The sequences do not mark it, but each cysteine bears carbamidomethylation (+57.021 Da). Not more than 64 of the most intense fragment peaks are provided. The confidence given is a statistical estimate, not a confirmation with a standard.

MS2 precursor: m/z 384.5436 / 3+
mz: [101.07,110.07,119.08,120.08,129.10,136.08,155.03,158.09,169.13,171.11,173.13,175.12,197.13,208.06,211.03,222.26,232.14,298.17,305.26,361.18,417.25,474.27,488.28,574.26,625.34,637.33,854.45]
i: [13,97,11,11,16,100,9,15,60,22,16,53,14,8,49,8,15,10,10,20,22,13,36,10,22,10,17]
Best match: TPVTQHALER (99%)
Modifications: none | Formula: C49H82N16O16 | Share of listed intensity explained: 55%
Labelled peaks: [(110.07, "imm H"), (169.13, "internal PV-CO"), (175.12, "y1+"), (488.28, "y4+"), (417.25, "y3+"), (171.11, "a2+"), (625.34, "y5+"), (854.45, "y7+"), (158.09, "y1-NH3+"), (197.13, "internal PV"), (101.07, "imm Q"), (298.17, "b3+")]

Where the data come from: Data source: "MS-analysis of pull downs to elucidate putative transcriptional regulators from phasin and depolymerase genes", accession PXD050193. The sample analysed here came from Cupriavidus necator H16. The sample: strain: Re2058/pCB113 (derived from H16); material: promoter pull-down eluate from crude protein extract; medium: mineral salts medium with canola oil and urea; treatment: promoter DNA pull-down. The protease here was trypsin. Instrument: Q Exactive HF. Note that fragments of known charge are reported as if singly charged.